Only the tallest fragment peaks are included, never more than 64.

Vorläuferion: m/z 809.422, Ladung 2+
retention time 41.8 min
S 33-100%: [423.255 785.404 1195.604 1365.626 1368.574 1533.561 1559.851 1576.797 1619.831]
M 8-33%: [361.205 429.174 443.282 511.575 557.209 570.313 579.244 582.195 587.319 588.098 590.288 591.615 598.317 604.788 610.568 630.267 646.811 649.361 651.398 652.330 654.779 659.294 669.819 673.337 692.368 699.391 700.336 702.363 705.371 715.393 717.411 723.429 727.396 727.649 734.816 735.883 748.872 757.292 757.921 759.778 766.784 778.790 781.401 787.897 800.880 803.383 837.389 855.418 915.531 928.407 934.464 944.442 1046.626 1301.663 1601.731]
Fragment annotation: [(423.255, "y4"), (700.336, "b6"), (1195.604, "b11"), (837.389, "b8-NH3"), (934.464, "b9-NH3")]
Candidates, best first:
1) FPPPNFPGPPFPPPI [uncertain]
Observed mass: 1616.829 Da

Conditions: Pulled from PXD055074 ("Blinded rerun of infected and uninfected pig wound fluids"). organism=Sus scrofa domesticus. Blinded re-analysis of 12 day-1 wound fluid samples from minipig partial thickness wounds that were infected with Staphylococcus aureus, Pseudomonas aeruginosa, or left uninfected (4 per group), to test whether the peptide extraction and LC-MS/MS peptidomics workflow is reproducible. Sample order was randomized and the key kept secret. Proteolysis: trypsin. Spectra were acquired on timsTOF HT.